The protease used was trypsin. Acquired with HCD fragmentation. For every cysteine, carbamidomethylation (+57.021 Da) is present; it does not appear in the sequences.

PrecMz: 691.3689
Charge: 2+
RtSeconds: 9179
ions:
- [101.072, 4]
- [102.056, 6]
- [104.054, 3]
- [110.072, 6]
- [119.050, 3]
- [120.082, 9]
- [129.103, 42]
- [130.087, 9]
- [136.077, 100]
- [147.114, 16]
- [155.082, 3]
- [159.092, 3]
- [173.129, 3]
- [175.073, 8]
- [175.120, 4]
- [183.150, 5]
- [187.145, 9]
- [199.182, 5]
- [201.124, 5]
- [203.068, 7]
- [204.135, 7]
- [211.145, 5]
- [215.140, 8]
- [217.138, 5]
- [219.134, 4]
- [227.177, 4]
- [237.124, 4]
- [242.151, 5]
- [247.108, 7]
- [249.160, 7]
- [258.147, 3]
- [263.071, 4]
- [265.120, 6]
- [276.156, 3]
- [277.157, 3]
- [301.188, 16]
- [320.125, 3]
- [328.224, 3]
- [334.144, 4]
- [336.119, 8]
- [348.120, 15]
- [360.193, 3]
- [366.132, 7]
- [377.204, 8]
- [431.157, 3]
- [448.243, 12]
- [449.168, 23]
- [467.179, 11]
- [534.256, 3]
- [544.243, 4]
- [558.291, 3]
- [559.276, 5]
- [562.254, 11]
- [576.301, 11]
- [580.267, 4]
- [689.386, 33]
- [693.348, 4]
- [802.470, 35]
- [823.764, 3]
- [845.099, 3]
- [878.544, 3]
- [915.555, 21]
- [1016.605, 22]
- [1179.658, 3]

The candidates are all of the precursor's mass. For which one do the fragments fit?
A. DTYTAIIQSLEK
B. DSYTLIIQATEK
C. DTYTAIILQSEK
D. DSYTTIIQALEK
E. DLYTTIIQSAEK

The answer is B.

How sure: confident
Peak assignments:
* 101.072 = immonium Q
* 102.056 = immonium E
* 129.103 = y1-H2O
* 130.087 = y1-NH3
* 136.077 = immonium Y
* 147.114 = y1
* 175.073 = a2
* 187.145 = internal TL-CO
* 199.182 = internal LI-CO
* 203.068 = b2
* 215.140 = internal TL
* 227.177 = internal LI
* 237.124 = internal YT-CO
* 242.151 = internal IQ
* 247.108 = internal YT-H2O
* 258.147 = y2-H2O
* 265.120 = internal YT
* 276.156 = y2
* 328.224 = internal TLI
* 348.120 = b3-H2O
* 366.132 = b3
* 377.204 = y3
* 448.243 = y4
* 449.168 = b4-H2O
* 467.179 = b4
* 558.291 = y5-H2O
* 559.276 = y5-NH3
* 562.254 = b5-H2O
* 576.301 = y5
* 580.267 = b5
* 689.386 = y6
* 693.348 = b6
* 802.470 = y7
* 915.555 = y8
* 1016.605 = y9
* 1179.658 = y10